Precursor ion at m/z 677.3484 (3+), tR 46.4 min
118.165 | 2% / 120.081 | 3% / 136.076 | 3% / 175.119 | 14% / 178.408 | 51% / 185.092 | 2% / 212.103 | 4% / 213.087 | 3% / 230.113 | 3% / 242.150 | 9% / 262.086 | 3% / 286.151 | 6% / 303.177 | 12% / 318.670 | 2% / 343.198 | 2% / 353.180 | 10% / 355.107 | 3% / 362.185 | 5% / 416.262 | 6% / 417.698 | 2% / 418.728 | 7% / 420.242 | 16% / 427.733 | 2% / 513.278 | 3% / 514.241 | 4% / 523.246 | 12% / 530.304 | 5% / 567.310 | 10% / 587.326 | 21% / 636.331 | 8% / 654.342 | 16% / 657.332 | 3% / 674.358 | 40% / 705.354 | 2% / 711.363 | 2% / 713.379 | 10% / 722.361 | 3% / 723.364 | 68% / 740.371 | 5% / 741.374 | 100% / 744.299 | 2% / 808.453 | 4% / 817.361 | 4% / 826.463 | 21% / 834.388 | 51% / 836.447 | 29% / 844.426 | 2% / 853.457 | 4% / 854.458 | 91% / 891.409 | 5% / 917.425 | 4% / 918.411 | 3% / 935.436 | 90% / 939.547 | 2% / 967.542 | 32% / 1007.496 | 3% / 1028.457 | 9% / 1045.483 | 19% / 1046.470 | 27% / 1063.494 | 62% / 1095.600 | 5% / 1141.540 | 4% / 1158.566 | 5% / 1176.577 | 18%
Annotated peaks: 175.119 -> y(1); 303.177 -> y(2); 416.262 -> y(3); 530.304 -> y(4); 587.326 -> y(5); 674.358 -> y(6); 834.388 -> y(7); 417.698 -> y(7)(2+); 935.436 -> y(8); 1063.494 -> y(9); 1176.577 -> y(10); 420.242 -> b(1); 567.310 -> b(2); 654.342 -> b(3); 741.374 -> b(4); 854.458 -> b(5); 967.542 -> b(6); 1095.600 -> b(7); 286.151 -> y(2)-17; 513.278 -> y(4)-17; 657.332 -> y(6)-17; 817.361 -> y(7)-17; 917.425 -> y(8)-18; 918.411 -> y(8)-17; 1045.483 -> y(9)-18; 1046.470 -> y(9)-17; 523.246 -> y(9)-18(2+); 1158.566 -> y(10)-18; 636.331 -> b(3)-18; 723.364 -> b(4)-18; 836.447 -> b(5)-18; 713.379 -> a(4); 826.463 -> a(5); 939.547 -> a(6); 212.103 -> int(QT-18); 230.113 -> int(QT); 242.150 -> int(IQ); 262.086 -> int(TC(+57.02)); 343.198 -> int(IQT); 120.081 -> Imm-F
Candidates:
1. (+304.21)-DFSSIIQTC(+57.02)SGNIQR [high]
Modified residues: a TMTpro tag on the N-terminus and carbamidomethylation on C9
Monoisotopic mass: 2029.0223 Da
Backbone bonds with an ion: 14 of 14
Protein: Syntaxin-12 (STX12, Q86Y82)
Neutral mass: 2029.023 Da
Order taken from the database: none

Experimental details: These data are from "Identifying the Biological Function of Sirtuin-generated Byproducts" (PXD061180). Sample species: Homo sapiens. Conditions of this sample: strain: HCT116; material: cell lysate; extract: soluble fraction after 48-58 °C heat gradient; multiplexed treatments: water control, O-acetyl-ADP-ribose, ADP-ribose, nicotinamide, NAD, AMP (1 mM each). Peptides were generated by digestion with trypsin. Spectra were recorded on Orbitrap Fusion Lumos using HCD fragmentation.